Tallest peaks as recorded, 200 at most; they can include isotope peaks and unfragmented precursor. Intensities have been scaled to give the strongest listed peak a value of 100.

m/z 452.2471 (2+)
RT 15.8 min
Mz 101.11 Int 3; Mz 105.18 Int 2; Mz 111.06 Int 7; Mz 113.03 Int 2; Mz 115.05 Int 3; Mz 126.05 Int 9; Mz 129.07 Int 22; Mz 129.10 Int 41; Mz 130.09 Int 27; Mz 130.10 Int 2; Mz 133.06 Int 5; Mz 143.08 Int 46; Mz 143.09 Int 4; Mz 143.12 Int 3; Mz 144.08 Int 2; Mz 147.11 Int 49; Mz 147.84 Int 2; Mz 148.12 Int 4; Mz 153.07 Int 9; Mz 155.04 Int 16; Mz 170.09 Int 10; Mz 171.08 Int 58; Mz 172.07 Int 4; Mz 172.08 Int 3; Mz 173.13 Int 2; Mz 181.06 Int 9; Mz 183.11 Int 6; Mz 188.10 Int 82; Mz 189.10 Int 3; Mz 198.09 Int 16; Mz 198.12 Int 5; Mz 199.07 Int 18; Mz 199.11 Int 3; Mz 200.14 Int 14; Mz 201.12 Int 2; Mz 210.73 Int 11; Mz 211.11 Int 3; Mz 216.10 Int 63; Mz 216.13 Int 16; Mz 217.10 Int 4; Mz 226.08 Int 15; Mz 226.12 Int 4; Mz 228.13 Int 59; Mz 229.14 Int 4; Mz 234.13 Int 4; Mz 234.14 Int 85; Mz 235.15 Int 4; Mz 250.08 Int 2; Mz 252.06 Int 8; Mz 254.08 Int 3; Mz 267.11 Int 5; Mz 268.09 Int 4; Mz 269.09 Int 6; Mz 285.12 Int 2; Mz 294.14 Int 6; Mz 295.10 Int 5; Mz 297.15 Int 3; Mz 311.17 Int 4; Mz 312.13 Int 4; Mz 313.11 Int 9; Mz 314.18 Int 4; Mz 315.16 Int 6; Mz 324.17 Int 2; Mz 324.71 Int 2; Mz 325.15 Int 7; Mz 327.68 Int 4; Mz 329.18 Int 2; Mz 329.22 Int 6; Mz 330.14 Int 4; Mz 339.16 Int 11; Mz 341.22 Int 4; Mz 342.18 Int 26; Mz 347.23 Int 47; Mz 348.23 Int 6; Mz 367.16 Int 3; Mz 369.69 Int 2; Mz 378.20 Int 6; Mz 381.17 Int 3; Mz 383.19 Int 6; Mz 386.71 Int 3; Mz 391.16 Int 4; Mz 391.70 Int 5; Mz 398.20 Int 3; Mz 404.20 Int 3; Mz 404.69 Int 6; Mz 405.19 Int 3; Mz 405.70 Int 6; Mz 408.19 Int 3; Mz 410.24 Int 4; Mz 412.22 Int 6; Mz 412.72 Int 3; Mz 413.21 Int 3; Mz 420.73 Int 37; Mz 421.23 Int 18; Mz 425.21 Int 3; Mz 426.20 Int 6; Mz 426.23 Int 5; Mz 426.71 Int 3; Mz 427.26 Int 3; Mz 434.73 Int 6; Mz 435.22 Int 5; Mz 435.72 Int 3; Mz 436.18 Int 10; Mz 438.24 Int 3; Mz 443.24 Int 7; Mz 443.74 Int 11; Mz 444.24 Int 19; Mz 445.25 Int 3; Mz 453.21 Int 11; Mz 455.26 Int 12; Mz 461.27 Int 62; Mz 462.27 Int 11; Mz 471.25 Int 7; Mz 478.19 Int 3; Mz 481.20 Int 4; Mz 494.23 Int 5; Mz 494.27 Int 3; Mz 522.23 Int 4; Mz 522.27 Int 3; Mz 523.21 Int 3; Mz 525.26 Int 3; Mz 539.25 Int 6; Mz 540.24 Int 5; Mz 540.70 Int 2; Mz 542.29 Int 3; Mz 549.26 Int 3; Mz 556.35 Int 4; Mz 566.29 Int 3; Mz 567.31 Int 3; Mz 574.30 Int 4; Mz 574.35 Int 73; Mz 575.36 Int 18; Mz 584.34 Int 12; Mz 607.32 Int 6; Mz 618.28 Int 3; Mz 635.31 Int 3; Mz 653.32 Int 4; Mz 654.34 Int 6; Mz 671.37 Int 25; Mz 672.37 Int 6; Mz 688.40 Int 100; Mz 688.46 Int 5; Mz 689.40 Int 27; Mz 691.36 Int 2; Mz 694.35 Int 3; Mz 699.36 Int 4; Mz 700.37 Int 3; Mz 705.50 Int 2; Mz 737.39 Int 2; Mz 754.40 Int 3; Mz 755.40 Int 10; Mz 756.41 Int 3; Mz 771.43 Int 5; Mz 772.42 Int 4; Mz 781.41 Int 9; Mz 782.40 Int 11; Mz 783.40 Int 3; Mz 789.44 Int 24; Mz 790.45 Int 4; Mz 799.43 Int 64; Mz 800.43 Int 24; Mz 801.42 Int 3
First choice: NTNLNLSK, secure
Modifications: none
Precursor mass error: -2.8 ppm
Matched intensity: 59%
Bond coverage: 7 of 7
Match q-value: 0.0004
Protein match: Major antigen-like (LOC116302485, A0A6P8ILG1)
Location: 1197-1204
Neutral mass: 902.480 Da
Stretches of unproven order: none
Marked peaks: 101.11: imm K, 129.10: y1-H2O, 130.09: y1-NH3, 130.10: y1-H2O iso1, 147.11: y1, 148.12: y1 iso1, 173.13: int. LS-CO, 183.11: int. LS-H2O, 188.10: a2, 189.10: a2 iso1, 198.09: b2-H2O, 199.07: b2-NH3, 200.14: int. NL-CO, 201.12: int. LS, 216.10: b2, 216.13: y2-H2O, 217.10: b2 iso1, 228.13: int. NL, 229.14: int. NL iso1, 234.14: y2, 235.15: y2 iso1, 297.15: int. NLS-H2O, 311.17: int. TNL-H2O, 312.13: b3-H2O, 313.11: b3-NH3, 315.16: int. NLS, 329.18: int. TNL, 329.22: y3-H2O, 330.14: b3, 341.22: int. LNL, 342.18: int. NLN, 347.23: y3, 348.23: y3 iso1, 386.71: y7-NH3^2, 425.21: b4-H2O, 426.20: b4-NH3, 443.24: parent-H2O^2, 443.74: parent-NH3^2, 444.24: y4-NH3, 445.25: y4-NH3 iso1, 455.26: int. NLNL, 461.27: y4, 462.27: y4 iso1, 539.25: b5-H2O, 540.24: b5-NH3, 556.35: y5-H2O, 574.35: y5, 575.36: y5 iso1, 653.32: b6-NH3, 671.37: y6-NH3, 672.37: y6-NH3 iso1, 688.40: y6, 689.40: y6 iso1, 771.43: y7-H2O, 789.44: y7, 790.45: y7 iso1

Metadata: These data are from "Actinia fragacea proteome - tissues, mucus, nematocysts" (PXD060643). The sample was prepared from Actinia fragacea. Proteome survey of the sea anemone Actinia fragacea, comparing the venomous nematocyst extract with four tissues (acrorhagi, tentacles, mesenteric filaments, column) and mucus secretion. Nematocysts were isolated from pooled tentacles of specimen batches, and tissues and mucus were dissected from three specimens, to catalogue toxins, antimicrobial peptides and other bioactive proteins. Recorded for this sample: extract: SDT buffer protein extract, trypsin digest. Digest: trypsin. Measured on Q Exactive HF (HCD).